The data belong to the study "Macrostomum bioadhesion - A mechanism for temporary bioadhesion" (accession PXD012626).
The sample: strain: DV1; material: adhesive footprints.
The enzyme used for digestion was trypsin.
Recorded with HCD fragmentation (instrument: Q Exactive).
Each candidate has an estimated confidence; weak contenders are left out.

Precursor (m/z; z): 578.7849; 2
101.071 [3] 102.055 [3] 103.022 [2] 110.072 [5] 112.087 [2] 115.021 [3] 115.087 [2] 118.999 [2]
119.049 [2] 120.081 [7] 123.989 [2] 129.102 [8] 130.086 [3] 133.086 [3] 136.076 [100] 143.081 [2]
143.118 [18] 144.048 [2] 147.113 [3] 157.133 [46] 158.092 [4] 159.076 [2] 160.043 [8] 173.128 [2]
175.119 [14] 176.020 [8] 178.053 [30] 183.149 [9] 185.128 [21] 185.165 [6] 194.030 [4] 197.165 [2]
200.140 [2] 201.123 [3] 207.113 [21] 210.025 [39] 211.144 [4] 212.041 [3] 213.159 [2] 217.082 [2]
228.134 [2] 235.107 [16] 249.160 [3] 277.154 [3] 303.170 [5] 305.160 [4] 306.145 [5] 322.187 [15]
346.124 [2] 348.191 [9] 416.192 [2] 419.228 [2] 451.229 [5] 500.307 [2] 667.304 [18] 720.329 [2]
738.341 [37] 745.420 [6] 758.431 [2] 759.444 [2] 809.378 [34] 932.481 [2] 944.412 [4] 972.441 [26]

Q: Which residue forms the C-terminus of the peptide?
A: R, that is, arginine.

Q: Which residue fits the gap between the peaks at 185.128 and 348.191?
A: Subtraction gives 163.063, which matches the residue mass of tyrosine (Y) (163.063).

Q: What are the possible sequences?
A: ALYAASEEFR
Match confidence: very strong, 99%

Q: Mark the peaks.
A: y1 +R = 175.12 | y2 +F = 322.19 | y3 +E = 451.23 | y5 +SE = 667.30 | y6 +A = 738.34 | y7 +A = 809.38 | y8 +Y = 972.44 | b2 +AL = 185.13 | b3 +Y = 348.19 | b4 +A = 419.23 | y1-NH3 = 158.09 | y2-NH3 = 305.16 | y6-H2O = 720.33 | a2 = 157.13 | int(AA-CO) = 115.09 | int(AA) = 143.08 | int(AS) = 159.08 | int(YA-CO) = 207.11 | int(SE) = 217.08 | int(YA) = 235.11 | int(LY-CO) = 249.16 | int(LY) = 277.15 | int(YAA) = 306.15 | int(SEE) = 346.12 | imm. E = 102.06 | imm. R-NH3 = 112.09 | imm. F = 120.08 | imm. Y = 136.08

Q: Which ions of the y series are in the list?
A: y1, y2, y3, y5, y6, y7 and y8.

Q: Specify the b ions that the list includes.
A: b2, b3 and b4.

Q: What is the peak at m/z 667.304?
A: That peak, m/z 667.304, is y5: the last 5 residues (SEEFR), charge 1+.